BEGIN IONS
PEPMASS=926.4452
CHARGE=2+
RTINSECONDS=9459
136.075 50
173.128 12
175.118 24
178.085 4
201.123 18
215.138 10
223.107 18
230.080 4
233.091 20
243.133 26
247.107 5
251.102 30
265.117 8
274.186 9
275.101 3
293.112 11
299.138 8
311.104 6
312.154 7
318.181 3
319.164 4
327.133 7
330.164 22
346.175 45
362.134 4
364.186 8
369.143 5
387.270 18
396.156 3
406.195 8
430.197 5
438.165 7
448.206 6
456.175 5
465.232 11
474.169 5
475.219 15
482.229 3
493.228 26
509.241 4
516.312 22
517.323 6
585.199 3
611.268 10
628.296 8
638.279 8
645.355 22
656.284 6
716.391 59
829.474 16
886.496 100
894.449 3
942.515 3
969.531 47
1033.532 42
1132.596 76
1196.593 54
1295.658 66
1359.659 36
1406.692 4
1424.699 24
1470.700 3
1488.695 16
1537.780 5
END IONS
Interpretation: YSLEYYM(+15.99)GLAEELVR, high
Chemical formula: C84H126N18O27S | Bonds covered: 13 of 14 | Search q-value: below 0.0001 | Neutral mass: 1850.876 Da
Marked peaks:
- imm(Y), 136.075
- int(SL-28), 173.128
- y1, 175.118
- int(SL), 201.123
- int(LE-28), 215.138
- a2, 223.107
- b2-18, 233.091
- int(LE), 243.133
- b2, 251.102
- int(EY-28), 265.117
- y2, 274.186
- int(EY-18), 275.101
- int(EY), 293.112
- int(YY-28), 299.138
- int(YM(+15.99)), 311.104
- int(SLE-18), 312.154
- int(YY), 327.133
- int(SLE), 330.164
- b3-18, 346.175
- b3, 364.186
- y3, 387.270
- int(LEY), 406.195
- int(EYY-18), 438.165
- int(EYY), 456.175
- a4, 465.232
- int(YYM(+15.99)), 474.169
- b4-18, 475.219
- b4, 493.228
- y4, 516.312
- a5, 628.296
- b5-18, 638.279
- y5, 645.355
- b5, 656.284
- y6, 716.391
- y7, 829.474
- y8, 886.496
- prec-64^2, 894.449
- y9-64, 969.531
- y9, 1033.532
- y10-64, 1132.596
- y10, 1196.593
- y11-64, 1295.658
- y11, 1359.659
- y12-64, 1424.699
- y12-18, 1470.700
- y12, 1488.695
- y13-64, 1537.780

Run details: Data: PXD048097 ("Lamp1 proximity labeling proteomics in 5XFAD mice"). The analysed material came from Mus musculus. Enzyme: trypsin. The measurements used Q Exactive as the mass spectrometer and HCD for fragmentation.